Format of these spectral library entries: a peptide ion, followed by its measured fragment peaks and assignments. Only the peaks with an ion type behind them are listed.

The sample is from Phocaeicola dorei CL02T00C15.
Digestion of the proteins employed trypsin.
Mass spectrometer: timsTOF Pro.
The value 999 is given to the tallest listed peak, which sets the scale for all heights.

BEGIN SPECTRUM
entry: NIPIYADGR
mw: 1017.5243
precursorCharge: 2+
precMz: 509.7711
Mass, rel_int, ion
791.40, 999, y7
581.27, 675, y5
396.21, 267, y7^2
418.21, 154, y4
694.35, 147, y6
560.27, 53, PIYAD internal
232.14, 52, y2
774.38, 52, y7-NH3
374.21, 52, PIY internal
445.24, 52, PIYA internal
773.40, 33, y7-H2O
601.32, 32, b5
END SPECTRUM
Estimated probability: 99%

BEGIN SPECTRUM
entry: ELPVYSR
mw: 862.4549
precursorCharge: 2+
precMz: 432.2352
Mass, rel_int, ion
621.34, 999, y5
524.28, 526, y4
425.22, 389, y3
311.17, 137, y5^2
604.30, 74, y5-NH3
506.27, 54, y4-H2O
262.15, 40, y2
408.19, 25, y3-NH3
407.21, 21, y3-H2O
END SPECTRUM
Estimated probability: 90%

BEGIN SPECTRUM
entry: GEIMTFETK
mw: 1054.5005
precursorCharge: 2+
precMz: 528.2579
Mass, rel_int, ion
625.32, 999, y5
756.36, 839, y6
869.44, 296, y7
524.27, 219, y4
519.25, 153, prec-H2O^2
431.19, 110, b4
738.35, 104, y6-H2O
300.15, 84, b3
506.27, 76, y4-H2O
END SPECTRUM
Estimated probability: 98%

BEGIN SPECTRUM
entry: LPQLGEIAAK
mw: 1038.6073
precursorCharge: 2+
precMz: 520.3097
Mass, rel_int, ion
464.27, 999, y9^2 M+1
463.77, 946, y9^2
701.42, 396, y7
829.48, 339, y8
588.34, 327, y6
406.24, 162, y8-H2O^2
402.27, 159, y4
415.24, 107, y8^2
638.36, 99, b6
454.76, 72, y9-H2O^2
300.15, 58, LGE internal
272.16, 51, y3-NH3
531.32, 49, y5
610.35, 49, a6
339.20, 47, b3
END SPECTRUM
Estimated probability: 99%

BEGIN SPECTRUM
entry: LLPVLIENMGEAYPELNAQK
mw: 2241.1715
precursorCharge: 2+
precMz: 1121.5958
Mass, rel_int, ion
799.43, 999, y7
1008.50, 267, y18^2
649.46, 238, b6
778.50, 191, b7
573.34, 170, y5
1033.53, 118, y9
1209.64, 109, b11
1023.59, 107, b9
346.21, 103, y3
1112.59, 87, prec-H2O^2
1080.61, 76, b10
684.37, 66, y6-H2O
781.42, 64, y7-H2O
601.29, 61, y11-H2O^2
1280.69, 61, b12
442.24, 60, y4-H2O
END SPECTRUM
Estimated probability: 99%